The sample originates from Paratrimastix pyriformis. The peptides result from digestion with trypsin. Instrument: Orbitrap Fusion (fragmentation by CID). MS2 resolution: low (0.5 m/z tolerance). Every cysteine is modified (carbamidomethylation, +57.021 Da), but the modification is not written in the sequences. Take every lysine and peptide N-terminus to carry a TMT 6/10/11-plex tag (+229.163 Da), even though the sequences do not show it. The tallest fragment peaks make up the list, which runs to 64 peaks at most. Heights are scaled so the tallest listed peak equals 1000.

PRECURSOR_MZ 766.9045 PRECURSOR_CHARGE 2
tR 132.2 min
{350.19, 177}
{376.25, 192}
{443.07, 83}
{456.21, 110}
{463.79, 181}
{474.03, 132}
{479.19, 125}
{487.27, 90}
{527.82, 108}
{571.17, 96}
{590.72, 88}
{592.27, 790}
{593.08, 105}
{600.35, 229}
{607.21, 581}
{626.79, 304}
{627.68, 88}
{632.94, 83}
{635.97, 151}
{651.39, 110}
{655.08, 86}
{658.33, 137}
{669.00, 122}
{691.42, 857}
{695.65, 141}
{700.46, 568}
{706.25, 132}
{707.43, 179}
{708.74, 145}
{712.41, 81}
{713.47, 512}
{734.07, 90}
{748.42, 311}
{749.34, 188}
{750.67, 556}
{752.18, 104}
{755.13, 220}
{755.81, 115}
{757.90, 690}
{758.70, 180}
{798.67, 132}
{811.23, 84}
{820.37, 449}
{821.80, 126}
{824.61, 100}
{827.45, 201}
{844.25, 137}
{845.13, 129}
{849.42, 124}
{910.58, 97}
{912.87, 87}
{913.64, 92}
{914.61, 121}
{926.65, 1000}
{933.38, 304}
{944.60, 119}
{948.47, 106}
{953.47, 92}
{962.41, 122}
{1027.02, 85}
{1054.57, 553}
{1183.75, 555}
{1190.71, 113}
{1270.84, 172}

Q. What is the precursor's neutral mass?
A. The m/z less the proton mass (1.00728), all multiplied by 2, is 1531.794 Da.

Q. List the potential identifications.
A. IGSLLNVQESED (0.99)

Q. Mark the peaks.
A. 350.19 y3; 479.19 y4; 607.21 y5; 706.25 y6; 820.37 y7; 933.38 y8; 1190.71 y11; 487.27 b3; 600.35 b4; 713.47 b5; 827.45 b6; 926.65 b7; 1054.57 b8; 1183.75 b9; 1270.84 b10; 757.90 precursor-H2O^2+

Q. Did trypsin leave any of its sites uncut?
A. No, none.